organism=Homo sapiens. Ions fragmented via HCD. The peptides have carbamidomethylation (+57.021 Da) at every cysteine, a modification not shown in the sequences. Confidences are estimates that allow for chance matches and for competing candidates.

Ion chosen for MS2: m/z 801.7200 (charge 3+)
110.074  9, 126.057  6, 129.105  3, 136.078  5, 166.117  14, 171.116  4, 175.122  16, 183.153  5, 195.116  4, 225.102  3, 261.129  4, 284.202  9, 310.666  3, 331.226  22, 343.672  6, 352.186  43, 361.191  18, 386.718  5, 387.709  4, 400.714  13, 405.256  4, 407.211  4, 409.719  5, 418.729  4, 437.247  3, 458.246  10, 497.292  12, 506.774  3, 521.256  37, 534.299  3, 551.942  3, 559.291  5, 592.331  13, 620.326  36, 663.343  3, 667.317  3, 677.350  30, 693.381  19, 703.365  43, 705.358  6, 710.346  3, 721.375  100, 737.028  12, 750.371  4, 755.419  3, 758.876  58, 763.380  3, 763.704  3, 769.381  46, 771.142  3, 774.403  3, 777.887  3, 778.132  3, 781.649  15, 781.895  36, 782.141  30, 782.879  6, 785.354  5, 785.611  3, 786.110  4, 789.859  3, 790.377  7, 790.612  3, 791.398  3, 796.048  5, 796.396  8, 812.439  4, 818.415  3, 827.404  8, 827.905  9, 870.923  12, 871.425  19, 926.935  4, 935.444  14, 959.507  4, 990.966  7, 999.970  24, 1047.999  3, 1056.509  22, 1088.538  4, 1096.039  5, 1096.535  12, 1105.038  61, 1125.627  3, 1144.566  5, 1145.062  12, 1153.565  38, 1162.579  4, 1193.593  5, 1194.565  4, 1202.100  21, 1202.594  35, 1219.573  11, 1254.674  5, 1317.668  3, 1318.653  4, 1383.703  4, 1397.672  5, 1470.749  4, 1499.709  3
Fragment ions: imm H (110.07), imm Y (136.08), y2++ (166.12), y1 (175.12), b2 (195.12), y2 (331.23), b4 (405.26), y6++ (418.73), PPIE internal (437.25), b5 (534.30), b6 (663.34), y5-H2O (705.36), y10++ (710.35), y17+++ (737.03), y11++ (758.88), y18+++ (769.38), prec-NH3+++ (796.05), y12++ (827.40), y12++ isotope (827.91), y13++ (870.92), y13++ isotope (871.43), y14-NH3++ (926.94), y14++ (935.44), y15-H2O++ (990.97), y15++ (999.97), y16-NH3++ (1048.00), y16++ (1056.51), y17-H2O++ (1096.04), y17-H2O++ isotope (1096.54), y17++ (1105.04), y18-H2O++ (1144.57), y18-NH3++ (1145.06), y18++ (1153.57), prec++ (1202.10), prec++ isotope (1202.59), y11-NH3 (1499.71)
Best candidate: PPPIEESHPYYQEIYNDRR
Match probability: 99%
Molecular formula: C108H155N29O34
Calculated mass: 2402.1291 Da
Intensity explained: 44%
Backbone bonds with an ion: 12 of 18
Protein match: Bisphosphoglycerate mutase (BPGM, P07738)
Observed mass: 2402.138 Da
Residues the ladder does not order: Y10-E13, I14-D17